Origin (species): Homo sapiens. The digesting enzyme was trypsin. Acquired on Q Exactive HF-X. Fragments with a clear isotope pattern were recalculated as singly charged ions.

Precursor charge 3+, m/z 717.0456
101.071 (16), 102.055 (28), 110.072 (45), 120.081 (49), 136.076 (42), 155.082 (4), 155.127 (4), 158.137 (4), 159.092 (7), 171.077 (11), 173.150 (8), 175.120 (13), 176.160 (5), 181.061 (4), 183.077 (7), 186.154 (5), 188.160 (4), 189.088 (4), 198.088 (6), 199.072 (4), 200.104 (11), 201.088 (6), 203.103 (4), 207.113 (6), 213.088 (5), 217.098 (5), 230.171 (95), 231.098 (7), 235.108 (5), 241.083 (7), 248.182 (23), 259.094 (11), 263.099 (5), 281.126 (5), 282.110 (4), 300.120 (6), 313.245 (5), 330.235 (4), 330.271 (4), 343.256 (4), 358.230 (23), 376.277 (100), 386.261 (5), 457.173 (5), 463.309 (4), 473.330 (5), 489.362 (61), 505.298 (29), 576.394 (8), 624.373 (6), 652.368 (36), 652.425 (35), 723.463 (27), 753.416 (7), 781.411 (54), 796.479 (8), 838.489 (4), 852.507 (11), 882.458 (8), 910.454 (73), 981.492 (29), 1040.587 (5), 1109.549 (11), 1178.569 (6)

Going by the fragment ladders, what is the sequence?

The neutral mass calculated from the precursor m/z 717.0456 and charge 3+ is 2148.115 Da.

Reading from the C-terminal end, the y series starts at water plus a proton (19.018):
y1 376.277: +357.259 = K(+229.16)
y2 489.362: +113.085 = L/I
y3 652.425: +163.063 = Y
y4 723.463: +71.038 = A
y5 852.507: +129.044 = E
y7 1040.587: +188.080 = a gap (could be G + M, or S + T, in either order)
Mass difference, last y ion to MH+: 1108.54 = a stretch of undetermined residues

With a proton (1.007) as the starting point, the b ladder from the N-terminus reads:
b1 358.230: +357.223 = Q with the terminal +229.16
b2 505.298: +147.068 = F
b3 652.368: +147.070 = F
b4 781.411: +129.043 = E
b5 910.454: +129.043 = E
b6 981.492: +71.038 = A
b7 1109.549: +128.057 = Q

So far the sequence reads [TMT6plex]-QFFEEAQ[gap 188.080]EAYLK[TMT6plex], with masses in place of the unread parts. Leu and Ile weigh the same, so both are written L.

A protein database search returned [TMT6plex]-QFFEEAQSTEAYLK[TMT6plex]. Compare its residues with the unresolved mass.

188.080 = ST (calculated 188.080)
Peptide mass: 2148.114 Da (calculated).

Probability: 99%
Fragment matches:
ion	m/z
y_1	376.28
y_2	489.36
y_3	652.43
y_4	723.46
y_5	852.51
y_7	1040.59
b_1	358.23
b_2	505.30
b_3	652.37
b_4	781.41
b_5	910.45
b_6	981.49
b_7	1109.55
b_8-H2O	1178.57
a_1	330.24
a_3	624.37
a_4	753.42
a_5	882.46
internal ST-H2O	171.08
internal EA-H2O	183.08
internal ST	189.09
internal AQ	200.10
internal EA	201.09
internal TE-CO	203.10
internal AY-CO	207.11
internal TE-H2O	213.09
internal TE	231.10
internal AY	235.11
internal EE-H2O	241.08
internal EE	259.09
immonium Q	101.07
immonium E	102.06
immonium F	120.08
immonium Y	136.08
whole tag	230.17